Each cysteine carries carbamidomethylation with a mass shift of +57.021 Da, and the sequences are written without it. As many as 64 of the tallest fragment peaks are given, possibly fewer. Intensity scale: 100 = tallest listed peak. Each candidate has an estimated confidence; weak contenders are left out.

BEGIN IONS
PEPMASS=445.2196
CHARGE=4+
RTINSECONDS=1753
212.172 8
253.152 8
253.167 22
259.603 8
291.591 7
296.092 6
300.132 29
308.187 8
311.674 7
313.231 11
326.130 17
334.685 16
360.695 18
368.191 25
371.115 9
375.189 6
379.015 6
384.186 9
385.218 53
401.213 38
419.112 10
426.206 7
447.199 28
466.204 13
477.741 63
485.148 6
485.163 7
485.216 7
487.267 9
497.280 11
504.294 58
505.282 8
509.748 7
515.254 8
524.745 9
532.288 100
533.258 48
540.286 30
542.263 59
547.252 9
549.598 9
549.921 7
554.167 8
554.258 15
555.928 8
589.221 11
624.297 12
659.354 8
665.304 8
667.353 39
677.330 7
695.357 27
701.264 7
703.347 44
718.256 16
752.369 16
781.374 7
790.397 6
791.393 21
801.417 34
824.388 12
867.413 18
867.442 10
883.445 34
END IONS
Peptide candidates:
  IRDFYEAYYRPER (99%)
PTMs: none
Molecular formula: C82H116N22O23
Calculated monoisotopic mass: 1776.8584 Da
Backbone bonds with an ion: 7 of 12
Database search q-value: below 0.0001
Order taken from the database: I1-D3, Y9-R10, P11-R13
Fragment annotation: 253.167 b2-NH3, 360.695 y5^2+, 368.191 b3-NH3, 384.186 y3-NH3, 385.218 b3, 401.213 y3, 477.741 y7^2+, 504.294 a4, 515.254 b4-NH3, 532.288 b4, 533.258 y8-H2O^2+, 540.286 y4-NH3, 542.263 y8^2+, 667.353 a5, 677.330 b5-H2O, 695.357 b5, 703.347 y5-NH3, 824.388 b6, 883.445 y6

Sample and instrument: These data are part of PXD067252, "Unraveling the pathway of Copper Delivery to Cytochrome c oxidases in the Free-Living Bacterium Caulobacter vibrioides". Species: Caulobacter vibrioides NA1000. Sample details: strain: NA1000; material: whole cells. The peptides result from digestion with trypsin. Measured on timsTOF Pro.